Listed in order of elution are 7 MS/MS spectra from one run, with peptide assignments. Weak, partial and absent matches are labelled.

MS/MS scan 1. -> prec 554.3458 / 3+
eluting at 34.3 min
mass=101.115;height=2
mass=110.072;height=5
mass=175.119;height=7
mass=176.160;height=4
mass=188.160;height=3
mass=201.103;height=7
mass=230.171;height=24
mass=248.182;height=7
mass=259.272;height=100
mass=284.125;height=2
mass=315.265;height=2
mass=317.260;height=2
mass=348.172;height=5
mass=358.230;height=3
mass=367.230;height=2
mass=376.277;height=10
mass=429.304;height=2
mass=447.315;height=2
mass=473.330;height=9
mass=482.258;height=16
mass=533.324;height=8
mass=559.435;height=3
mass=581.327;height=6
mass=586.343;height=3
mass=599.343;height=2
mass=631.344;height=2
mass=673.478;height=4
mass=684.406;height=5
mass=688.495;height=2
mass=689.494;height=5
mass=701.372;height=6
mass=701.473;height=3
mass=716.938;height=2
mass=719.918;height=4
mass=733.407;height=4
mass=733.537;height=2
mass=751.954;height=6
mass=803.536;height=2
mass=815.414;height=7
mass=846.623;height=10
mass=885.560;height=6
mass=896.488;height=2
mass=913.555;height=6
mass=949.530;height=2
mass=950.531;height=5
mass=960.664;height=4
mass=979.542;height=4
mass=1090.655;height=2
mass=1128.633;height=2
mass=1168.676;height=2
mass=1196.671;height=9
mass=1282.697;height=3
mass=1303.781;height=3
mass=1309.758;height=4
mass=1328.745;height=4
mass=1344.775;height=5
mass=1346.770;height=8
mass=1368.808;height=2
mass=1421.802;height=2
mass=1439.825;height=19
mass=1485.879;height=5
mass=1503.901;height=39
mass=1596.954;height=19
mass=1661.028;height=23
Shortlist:
1. [TMT6plex]-GAVEN[Deamidated]NLK[TMT6plex]K[TMT6plex] [90%]
Annotation: 230.17 = intact tag; 1661.03 = p; 376.28 = y1; 846.62 = y3; 815.41 = b6; 701.37 = b5; 960.66 = y4; 586.34 = b4; 358.23 = b2; 429.30 = a3; 733.54 = y2

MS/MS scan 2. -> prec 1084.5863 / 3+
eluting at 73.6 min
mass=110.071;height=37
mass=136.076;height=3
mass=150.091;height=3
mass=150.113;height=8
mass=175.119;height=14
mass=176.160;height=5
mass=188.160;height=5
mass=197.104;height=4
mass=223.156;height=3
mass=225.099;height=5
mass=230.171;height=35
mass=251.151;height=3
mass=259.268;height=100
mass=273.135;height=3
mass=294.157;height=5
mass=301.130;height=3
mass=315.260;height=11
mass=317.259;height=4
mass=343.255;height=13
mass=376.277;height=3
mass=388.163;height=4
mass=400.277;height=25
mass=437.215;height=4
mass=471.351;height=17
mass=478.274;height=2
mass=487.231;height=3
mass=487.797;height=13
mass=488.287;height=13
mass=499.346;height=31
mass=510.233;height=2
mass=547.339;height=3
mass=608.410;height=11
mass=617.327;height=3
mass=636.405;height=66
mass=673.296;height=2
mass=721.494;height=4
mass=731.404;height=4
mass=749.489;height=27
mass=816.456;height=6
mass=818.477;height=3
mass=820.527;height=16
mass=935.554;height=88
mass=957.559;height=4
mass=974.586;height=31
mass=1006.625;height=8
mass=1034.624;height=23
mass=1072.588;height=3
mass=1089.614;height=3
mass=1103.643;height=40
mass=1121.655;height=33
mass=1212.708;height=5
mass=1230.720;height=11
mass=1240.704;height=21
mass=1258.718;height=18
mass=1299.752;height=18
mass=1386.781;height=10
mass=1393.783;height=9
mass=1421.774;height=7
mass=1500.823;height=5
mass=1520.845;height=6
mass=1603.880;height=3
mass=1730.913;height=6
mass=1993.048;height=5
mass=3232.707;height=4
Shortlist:
1. [TMT6plex]-LGVHIADVSHYVTENSPIDK[TMT6plex]EALER with an M+1 precursor [99%]
Annotation: 935.55 = b7; 636.41 = b4; 1103.64 = b9-H2O; 110.07 = immonium H; 230.17 = intact tag; 1121.66 = b9; 499.35 = b3; 974.59 = y6; 749.49 = b5; 400.28 = b2; 1034.62 = b8; 1240.70 = b10-H2O; 1299.75 = y9; 1258.72 = b10; 471.35 = a3; 820.53 = b6; 175.12 = y1; 488.29 = y4; 487.80 = y6++; 343.26 = b1; 315.26 = a1; 1230.72 = a10; 608.41 = a4; 1386.78 = y10; 1393.78 = a11; 1006.63 = a8; 1421.77 = b11; 1730.91 = y13; 1520.85 = b12; 1500.82 = y11; 225.10 = internal SH; 294.16 = internal GVH; 1993.05 = y15; 957.56 = y6-NH3; 197.10 = internal SH-CO; 721.49 = a5; 388.16 = internal SHY; 437.22 = internal HIAD; 223.16 = internal HI-CO; 273.14 = internal HY-CO; 301.13 = internal HY; 1089.61 = y7; 1072.59 = y7-NH3; 617.33 = y5; 136.08 = immonium Y; 251.15 = internal HI; 487.23 = internal VSHY; 1603.88 = b13-H2O

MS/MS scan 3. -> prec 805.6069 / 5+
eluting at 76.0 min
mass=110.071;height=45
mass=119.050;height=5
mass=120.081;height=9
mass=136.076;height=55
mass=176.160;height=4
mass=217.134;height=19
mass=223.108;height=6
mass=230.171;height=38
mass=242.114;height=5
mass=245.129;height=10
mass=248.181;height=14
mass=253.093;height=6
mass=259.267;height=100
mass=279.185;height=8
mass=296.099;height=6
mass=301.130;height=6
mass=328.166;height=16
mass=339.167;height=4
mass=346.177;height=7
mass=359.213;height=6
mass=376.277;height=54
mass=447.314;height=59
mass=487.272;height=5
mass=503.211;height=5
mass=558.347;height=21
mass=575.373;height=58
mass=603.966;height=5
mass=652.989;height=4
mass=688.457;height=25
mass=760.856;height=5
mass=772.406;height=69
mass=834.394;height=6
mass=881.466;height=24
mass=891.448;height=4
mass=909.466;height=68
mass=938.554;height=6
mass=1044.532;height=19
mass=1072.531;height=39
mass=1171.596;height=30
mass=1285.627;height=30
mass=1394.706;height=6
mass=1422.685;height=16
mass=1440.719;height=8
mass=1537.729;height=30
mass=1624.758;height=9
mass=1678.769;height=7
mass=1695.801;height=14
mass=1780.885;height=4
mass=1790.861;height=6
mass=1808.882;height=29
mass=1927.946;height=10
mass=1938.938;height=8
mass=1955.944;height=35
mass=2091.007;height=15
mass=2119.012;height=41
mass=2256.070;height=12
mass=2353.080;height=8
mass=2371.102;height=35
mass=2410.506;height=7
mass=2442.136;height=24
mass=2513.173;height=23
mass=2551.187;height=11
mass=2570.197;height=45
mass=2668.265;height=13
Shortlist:
1. [TMT6plex]-EAGLGDHYVNHDSALFYHN[Deamidated]AAGVPFTASYIQAK[TMT6plex] with an M+1 precursor [90%]
Annotation: 772.41 = b6; 909.47 = b7; 447.31 = y2; 575.37 = y3; 136.08 = immonium Y; 376.28 = y1; 2570.20 = b22; 110.07 = immonium H; 2119.01 = b17; 1072.53 = b8; 230.17 = intact tag; 1955.94 = b16; 2371.10 = b19; 1171.60 = b9; 1537.73 = b12; 1808.88 = b15; 688.46 = y4; 881.47 = a7; 2442.14 = b20; 2513.17 = b21; 558.35 = y3-NH3; 1044.53 = a8; 217.13 = internal PF-CO; 328.17 = internal PFT-H2O; 2091.01 = a17; 1695.80 = b14; 2256.07 = b18; 1927.95 = a16; 245.13 = internal PF; 1624.76 = b13; 120.08 = immonium F; 2353.08 = b19-H2O; 1938.94 = b16-NH3; 346.18 = internal PFT; 1678.77 = b14-NH3; 253.09 = internal DH; 1790.86 = b15-H2O; 359.21 = b1; 301.13 = internal HY; 938.55 = y6; 487.27 = b3; 760.86 = b12-NH3++; 1780.89 = a15; 891.45 = b7-H2O

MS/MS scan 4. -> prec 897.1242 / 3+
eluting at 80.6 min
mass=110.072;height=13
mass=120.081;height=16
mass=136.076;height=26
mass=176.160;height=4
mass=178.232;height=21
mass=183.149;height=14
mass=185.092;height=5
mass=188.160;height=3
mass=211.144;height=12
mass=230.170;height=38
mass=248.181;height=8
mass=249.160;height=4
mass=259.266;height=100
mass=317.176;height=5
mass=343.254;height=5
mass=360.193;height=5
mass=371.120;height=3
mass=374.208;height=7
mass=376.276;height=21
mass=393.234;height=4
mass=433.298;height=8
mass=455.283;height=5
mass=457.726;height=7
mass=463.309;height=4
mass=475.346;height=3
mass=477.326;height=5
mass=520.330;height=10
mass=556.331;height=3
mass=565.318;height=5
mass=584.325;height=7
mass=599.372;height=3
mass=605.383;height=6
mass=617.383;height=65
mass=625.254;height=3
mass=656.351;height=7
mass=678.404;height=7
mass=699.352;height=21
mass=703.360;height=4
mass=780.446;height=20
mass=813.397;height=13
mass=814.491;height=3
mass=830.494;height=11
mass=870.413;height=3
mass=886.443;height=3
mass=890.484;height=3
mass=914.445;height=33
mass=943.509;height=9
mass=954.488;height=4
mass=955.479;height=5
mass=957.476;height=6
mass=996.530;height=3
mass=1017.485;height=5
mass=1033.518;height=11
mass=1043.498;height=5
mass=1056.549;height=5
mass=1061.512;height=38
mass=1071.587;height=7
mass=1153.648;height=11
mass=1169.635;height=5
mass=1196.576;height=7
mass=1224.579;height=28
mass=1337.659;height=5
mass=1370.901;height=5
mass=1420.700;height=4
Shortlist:
1. [TMT6plex]-YATLM[Oxidation]EWN[Deamidated]NVDYLPQQTK[TMT6plex] [35%]
2. [TMT6plex]-YATLM[Oxidation]EWNN[Deamidated]VDYLPQQTK[TMT6plex] [35%]
Annotation under the best match: 230.17 = intact tag; 136.08 = immonium Y; 376.28 = y1; 830.49 = y5; 678.40 = b4; 605.38 = y3; 565.32 = b3; 477.33 = y2; 393.23 = b1; 954.49 = b6; 890.48 = b6-CH4SO

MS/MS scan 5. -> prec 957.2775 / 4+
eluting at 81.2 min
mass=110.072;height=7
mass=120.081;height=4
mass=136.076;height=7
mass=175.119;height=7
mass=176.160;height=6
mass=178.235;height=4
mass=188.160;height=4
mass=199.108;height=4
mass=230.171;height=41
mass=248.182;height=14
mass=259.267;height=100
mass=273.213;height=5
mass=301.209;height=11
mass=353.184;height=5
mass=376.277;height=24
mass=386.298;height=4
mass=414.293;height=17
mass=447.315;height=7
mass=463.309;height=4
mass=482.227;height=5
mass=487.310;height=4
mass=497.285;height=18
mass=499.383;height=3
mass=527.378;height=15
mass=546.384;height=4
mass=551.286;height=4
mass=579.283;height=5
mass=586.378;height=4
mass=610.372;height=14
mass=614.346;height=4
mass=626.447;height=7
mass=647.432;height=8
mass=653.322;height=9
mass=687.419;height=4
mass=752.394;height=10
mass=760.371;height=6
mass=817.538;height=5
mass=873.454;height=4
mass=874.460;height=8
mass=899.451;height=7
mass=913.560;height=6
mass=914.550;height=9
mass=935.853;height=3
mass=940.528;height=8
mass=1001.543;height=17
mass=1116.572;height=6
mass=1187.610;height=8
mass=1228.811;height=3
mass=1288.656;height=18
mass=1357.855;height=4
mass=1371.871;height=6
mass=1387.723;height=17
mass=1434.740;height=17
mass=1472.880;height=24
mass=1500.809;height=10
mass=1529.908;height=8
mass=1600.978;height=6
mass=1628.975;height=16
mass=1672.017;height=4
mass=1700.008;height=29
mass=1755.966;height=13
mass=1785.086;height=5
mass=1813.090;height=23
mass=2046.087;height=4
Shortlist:
1. [TMT6plex]-QVSTILK[TMT6plex]EN[Deamidated]GVALPPASPEPPTADLNDIPPGAR with an M+2 precursor [80%]
Annotation: 230.17 = intact tag; 1700.01 = b12; 1472.88 = b9; 1813.09 = b13; 497.29 = y5; 1628.98 = b11; 610.37 = y6; 1529.91 = b10; 175.12 = y1; 1600.98 = a11; 579.28 = internal PPASPE; 353.18 = internal PPAS; 482.23 = internal PASPE; 1357.86 = b8; 1672.02 = a12; 1228.81 = b7

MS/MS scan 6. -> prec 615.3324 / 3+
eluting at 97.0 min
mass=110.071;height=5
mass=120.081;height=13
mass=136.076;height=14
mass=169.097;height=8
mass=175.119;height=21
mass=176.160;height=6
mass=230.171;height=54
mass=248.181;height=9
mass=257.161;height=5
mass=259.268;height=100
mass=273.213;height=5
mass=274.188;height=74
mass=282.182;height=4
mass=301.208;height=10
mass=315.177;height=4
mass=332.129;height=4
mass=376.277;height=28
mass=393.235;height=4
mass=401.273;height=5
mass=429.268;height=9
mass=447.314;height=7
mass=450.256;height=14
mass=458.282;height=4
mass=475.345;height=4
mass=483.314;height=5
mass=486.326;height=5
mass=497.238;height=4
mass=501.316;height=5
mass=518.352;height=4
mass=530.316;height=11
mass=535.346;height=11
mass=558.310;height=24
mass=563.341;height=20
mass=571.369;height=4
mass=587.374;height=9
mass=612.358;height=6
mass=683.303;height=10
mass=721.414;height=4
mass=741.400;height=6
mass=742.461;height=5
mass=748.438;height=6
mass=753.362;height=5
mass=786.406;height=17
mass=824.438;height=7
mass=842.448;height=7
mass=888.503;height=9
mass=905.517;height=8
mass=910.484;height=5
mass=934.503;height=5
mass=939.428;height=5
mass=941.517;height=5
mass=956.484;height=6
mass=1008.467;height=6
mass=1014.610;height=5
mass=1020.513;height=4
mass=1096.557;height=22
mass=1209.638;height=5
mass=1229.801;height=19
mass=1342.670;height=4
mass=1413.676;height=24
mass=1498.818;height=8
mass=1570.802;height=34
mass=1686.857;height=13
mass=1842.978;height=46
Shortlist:
1. [TMT6plex]-YGIPIDADLVFDVR with a sodium ion in place of a proton (+21.982 Da) (unlocalised) [90%]
Annotation: 274.19 = y2; 230.17 = intact tag; 1570.80 = b12; 1096.56 = b8; 175.12 = y1; 563.34 = b3; 136.08 = immonium Y; 450.26 = b2; 120.08 = immonium F; 535.35 = a3; 888.50 = b6; 748.44 = y6; 956.48 = y8; 1209.64 = b9; 257.16 = y2-NH3; 497.24 = internal D[Cation:Na]LVF; 393.24 = b1

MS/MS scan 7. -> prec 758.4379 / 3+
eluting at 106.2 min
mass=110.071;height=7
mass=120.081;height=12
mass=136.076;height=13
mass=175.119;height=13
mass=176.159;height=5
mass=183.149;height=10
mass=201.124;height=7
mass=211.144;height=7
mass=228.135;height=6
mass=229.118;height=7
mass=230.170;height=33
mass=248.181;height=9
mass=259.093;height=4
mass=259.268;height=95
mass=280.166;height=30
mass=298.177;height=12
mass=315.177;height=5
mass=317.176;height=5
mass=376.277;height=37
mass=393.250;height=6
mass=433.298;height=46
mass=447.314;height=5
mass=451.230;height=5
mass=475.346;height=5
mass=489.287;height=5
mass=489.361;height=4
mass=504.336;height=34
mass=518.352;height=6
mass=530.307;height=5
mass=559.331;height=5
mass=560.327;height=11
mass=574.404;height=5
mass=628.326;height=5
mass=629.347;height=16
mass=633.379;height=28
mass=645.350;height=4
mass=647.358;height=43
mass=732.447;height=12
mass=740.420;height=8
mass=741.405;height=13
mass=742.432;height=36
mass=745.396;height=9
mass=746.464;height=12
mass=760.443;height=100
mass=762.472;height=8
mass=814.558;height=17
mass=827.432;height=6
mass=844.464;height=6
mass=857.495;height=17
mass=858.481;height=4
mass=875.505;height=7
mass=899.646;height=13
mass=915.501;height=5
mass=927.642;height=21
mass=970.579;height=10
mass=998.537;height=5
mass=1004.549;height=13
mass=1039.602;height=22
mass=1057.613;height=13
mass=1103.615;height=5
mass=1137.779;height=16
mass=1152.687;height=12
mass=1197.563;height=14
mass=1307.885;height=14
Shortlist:
1. [TMT6plex]-TSAASIPISLVEELEAGK[TMT6plex] [99%]
Annotation: 760.44 = b6; 433.30 = y2; 647.36 = b5; 376.28 = y1; 742.43 = b6-H2O; 504.34 = y3; 230.17 = intact tag; 280.17 = internal SIP-H2O; 633.38 = y4; 1039.60 = b9-H2O; 857.50 = b7; 629.35 = b5-H2O; 1057.61 = b9; 1004.55 = y7; 298.18 = internal SIP; 1152.69 = b10-H2O; 732.45 = a6; 746.46 = y5; 560.33 = b4; 970.58 = b8; 183.15 = internal IP-CO; 201.12 = internal SI; 875.51 = y6; 211.14 = internal IP; 229.12 = internal VE; 489.29 = b3; 1103.62 = y8; 858.48 = y6-NH3; 259.09 = internal EE

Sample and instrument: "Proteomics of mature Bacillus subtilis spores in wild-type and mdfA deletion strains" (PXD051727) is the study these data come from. The sample comes from Bacillus subtilis PY79. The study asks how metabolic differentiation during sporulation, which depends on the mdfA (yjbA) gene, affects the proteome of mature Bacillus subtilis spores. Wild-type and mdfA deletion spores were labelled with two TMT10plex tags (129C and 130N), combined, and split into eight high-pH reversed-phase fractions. Recorded for this sample: strain: PY79; material: mature spores; extract: high pH reversed-phase peptide fraction; fraction: 4. The protease here was trypsin. What were the spectra measured on? Orbitrap Fusion.